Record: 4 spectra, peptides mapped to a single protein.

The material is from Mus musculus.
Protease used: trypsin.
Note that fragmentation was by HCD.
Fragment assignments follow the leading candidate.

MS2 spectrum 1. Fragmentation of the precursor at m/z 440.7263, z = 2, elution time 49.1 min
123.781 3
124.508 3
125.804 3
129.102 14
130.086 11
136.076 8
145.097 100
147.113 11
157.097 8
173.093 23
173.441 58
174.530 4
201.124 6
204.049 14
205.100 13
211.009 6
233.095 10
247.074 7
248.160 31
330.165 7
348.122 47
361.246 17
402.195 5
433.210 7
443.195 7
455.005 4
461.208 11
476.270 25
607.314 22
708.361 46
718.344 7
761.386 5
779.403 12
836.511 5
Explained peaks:
  145.10 a2
  348.12 internal TMD
  708.36 y6
  248.16 y2
  476.27 y4
  173.09 b2
  607.31 y5
  361.25 y3
  129.10 y1-H2O
  205.10 internal TM-CO
  779.40 y7
  130.09 y1-NH3
  147.11 y1
  461.21 internal TMDL
  233.10 internal TM
  247.07 internal MD
  330.17 internal DLT
  761.39 y7-H2O
Shortlist:
1. TATMDLTK (99%)

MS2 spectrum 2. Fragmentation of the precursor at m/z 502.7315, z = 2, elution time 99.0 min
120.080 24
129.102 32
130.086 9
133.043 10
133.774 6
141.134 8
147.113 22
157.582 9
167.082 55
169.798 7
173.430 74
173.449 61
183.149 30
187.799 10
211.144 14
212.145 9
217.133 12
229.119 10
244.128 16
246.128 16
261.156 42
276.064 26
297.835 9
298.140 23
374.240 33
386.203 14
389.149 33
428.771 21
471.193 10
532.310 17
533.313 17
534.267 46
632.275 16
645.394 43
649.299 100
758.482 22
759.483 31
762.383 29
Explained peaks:
  649.30 y5
  534.27 y4
  261.16 y2
  389.15 internal IDC[+57.0215]
  374.24 y3
  129.10 y1-H2O
  762.38 y6
  147.11 y1
  632.28 y5-NH3
  244.13 y2-NH3
  133.04 C(cam) immonium
  471.19 b4
  130.09 y1-NH3
Shortlist:
1. [-17.0265]-QMIDC[+57.0215]LNK (99%)

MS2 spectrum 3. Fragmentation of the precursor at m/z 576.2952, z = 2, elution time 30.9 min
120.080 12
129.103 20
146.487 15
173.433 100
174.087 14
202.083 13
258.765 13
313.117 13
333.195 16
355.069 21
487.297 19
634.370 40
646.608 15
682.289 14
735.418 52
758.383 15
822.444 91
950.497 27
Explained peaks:
  822.44 y7
  735.42 y6
  634.37 y5
  950.50 y8
  129.10 y1-H2O
  487.30 y4
  174.09 a2
  313.12 b3-NH3
  202.08 b2
  120.08 F immonium
Shortlist:
1. SNQSTFSRPK (99%)

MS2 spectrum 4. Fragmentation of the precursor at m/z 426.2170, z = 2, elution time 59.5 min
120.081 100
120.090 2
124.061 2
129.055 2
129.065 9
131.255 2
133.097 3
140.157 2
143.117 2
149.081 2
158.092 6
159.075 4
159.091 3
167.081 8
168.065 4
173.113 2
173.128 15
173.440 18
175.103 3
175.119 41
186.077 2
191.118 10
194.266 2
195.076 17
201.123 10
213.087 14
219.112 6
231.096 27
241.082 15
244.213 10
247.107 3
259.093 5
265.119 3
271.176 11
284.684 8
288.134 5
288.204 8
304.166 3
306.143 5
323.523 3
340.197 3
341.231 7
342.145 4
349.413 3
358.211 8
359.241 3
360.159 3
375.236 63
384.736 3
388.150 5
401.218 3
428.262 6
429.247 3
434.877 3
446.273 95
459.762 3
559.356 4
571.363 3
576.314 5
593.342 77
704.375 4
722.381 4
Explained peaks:
  120.08 F immonium
  446.27 y4
  593.34 y5
  375.24 y3
  175.12 y1
  231.10 a2
  173.13 internal SI-CO
  241.08 b2-H2O
  271.18 y2-NH3
  201.12 internal SI
  191.12 internal FA-CO
  358.21 y3-NH3
  288.20 y2
  428.26 y4-H2O
  158.09 y1-NH3
  219.11 internal FA
  259.09 b2
  306.14 internal FAS
  288.13 internal FAS-H2O
  576.31 y5-NH3
  388.15 b3-H2O
  704.38 y6-H2O
  722.38 y6
  159.08 internal AS
  429.25 y4-NH3
Shortlist:
1. EEFASIR (99%)

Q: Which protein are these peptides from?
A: Serine/threonine-protein kinase 31 (Stk31, Q99MW1).

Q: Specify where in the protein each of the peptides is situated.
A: SNQSTFSRPK (247-256), TATMDLTK (343-350), EEFASIR (508-514), QMIDCLNK (616-623).

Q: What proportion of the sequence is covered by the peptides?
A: The sequence coverage is 33 of 1018 residues, equal to 3%.